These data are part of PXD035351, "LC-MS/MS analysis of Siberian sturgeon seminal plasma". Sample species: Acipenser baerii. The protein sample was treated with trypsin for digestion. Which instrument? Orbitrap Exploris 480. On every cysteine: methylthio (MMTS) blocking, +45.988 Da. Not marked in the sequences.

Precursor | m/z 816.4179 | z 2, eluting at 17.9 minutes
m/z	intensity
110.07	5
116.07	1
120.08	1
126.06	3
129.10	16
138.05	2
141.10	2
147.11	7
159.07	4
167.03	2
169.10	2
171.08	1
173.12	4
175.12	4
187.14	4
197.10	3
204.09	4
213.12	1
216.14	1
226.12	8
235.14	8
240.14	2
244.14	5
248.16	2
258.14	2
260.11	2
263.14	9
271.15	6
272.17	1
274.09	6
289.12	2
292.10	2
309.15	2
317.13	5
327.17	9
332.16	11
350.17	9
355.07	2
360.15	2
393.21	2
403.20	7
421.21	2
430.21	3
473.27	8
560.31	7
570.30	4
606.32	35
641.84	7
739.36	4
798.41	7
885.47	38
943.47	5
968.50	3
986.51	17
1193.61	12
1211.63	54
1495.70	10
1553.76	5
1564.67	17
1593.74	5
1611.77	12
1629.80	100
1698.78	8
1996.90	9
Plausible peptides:
#1 VYSAPQTPEVSPQTK (confidence 0.99)
Elemental formula: C72H114N18O25; Precursor mass error: +0.6 ppm; Share of listed intensity explained: 48%; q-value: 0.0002; Measured neutral mass: 1630.821 Da; Order not shown by the fragments: V1-Y2, P5-Q6, P8-V10, P12-Q13
Peaks accounted for: 141.10 internal-AP-CO, 147.11 y1, 169.10 internal-AP, 226.12 internal-PQ, 235.14 a2, 248.16 y2, 263.14 b2, 309.15 internal-PQT-H2O, 327.17 internal-PQT, 332.16 b3-H2O, 350.17 b3, 403.20 b4-H2O, 421.21 b4, 473.27 y4, 560.31 y5, 606.32 y11^2, 641.84 y12^2, 885.47 y8, 968.50 y9-H2O, 986.51 y9, 1193.61 y11-H2O, 1211.63 y11